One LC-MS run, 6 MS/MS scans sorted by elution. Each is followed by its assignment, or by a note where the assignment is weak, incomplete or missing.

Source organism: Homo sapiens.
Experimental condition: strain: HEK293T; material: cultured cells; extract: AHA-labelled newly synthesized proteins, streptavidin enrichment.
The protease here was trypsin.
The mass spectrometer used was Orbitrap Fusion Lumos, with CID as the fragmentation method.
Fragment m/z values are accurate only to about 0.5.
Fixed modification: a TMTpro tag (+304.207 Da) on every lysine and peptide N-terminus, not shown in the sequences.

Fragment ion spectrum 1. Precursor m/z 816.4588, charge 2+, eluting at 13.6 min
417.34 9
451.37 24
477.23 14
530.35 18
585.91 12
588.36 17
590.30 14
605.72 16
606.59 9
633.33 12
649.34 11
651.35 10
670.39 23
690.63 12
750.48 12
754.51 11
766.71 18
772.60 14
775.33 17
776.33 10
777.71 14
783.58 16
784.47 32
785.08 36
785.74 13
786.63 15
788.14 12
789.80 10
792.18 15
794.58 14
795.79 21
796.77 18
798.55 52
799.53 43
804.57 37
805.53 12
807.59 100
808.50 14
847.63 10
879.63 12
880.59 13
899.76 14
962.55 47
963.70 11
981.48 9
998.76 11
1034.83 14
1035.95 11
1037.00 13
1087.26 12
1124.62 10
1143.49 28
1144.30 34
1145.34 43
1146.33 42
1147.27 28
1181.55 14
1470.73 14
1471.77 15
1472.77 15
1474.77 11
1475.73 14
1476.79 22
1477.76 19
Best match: no reliable match

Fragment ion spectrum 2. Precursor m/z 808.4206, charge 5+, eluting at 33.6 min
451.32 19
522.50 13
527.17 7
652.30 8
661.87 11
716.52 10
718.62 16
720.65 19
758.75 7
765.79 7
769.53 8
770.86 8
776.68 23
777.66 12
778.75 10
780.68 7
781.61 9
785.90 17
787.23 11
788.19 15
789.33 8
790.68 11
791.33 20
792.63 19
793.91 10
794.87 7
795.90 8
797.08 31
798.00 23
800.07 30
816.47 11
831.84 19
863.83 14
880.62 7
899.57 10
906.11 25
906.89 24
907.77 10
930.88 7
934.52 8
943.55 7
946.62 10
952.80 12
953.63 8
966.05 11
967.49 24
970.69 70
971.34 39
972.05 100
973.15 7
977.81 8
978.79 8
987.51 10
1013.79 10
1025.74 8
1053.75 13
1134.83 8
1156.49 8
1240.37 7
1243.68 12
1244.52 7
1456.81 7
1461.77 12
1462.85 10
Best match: no peptide assigned

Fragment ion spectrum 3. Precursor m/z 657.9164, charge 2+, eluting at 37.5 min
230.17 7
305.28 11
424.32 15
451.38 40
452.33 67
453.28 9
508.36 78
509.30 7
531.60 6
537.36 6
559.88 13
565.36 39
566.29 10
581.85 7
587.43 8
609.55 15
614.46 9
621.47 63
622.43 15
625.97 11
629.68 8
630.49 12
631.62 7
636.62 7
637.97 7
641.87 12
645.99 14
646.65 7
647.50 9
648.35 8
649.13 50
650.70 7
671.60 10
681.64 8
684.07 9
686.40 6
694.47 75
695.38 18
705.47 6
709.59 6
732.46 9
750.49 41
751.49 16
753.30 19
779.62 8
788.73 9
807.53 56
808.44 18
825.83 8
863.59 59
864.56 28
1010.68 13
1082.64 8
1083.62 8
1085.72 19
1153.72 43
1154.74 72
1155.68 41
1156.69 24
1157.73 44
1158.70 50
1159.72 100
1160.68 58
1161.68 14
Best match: unknown

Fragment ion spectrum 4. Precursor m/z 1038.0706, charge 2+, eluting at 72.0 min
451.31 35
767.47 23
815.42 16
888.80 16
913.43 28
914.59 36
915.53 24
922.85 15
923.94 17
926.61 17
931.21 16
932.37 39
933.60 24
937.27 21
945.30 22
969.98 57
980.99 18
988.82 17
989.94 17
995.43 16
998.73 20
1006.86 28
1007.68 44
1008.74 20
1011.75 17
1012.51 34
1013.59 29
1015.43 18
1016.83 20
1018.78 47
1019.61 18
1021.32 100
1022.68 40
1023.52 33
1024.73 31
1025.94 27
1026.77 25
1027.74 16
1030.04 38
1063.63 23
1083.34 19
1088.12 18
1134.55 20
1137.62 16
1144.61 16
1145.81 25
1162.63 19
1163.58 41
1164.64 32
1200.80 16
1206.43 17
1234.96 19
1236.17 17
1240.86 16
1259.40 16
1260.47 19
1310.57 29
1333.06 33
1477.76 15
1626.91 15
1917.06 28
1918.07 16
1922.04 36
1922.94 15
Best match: none found

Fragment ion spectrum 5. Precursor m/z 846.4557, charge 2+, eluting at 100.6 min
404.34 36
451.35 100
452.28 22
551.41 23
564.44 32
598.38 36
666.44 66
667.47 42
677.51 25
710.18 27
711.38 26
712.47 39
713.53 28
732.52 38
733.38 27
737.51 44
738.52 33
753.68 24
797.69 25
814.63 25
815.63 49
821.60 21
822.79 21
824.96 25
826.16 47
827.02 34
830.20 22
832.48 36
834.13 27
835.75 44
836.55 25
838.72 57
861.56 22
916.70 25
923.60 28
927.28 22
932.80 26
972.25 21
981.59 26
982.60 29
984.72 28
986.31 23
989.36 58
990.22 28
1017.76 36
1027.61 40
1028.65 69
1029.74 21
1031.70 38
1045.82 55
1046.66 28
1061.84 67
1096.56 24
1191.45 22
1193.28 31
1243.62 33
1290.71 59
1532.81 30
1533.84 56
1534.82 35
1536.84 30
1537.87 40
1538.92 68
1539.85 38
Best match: unassigned

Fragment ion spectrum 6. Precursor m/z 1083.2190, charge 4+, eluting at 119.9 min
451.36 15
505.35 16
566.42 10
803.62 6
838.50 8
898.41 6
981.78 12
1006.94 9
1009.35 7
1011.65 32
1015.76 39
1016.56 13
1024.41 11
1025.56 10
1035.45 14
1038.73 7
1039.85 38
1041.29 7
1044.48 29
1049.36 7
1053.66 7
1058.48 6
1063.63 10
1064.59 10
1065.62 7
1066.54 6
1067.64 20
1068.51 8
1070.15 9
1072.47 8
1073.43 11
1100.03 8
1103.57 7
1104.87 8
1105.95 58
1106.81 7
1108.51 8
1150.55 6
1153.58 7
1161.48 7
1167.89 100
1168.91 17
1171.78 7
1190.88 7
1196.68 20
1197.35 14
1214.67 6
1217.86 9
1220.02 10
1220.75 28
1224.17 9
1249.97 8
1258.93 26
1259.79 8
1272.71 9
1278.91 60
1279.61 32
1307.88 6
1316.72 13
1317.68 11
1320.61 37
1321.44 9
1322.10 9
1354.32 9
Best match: not identified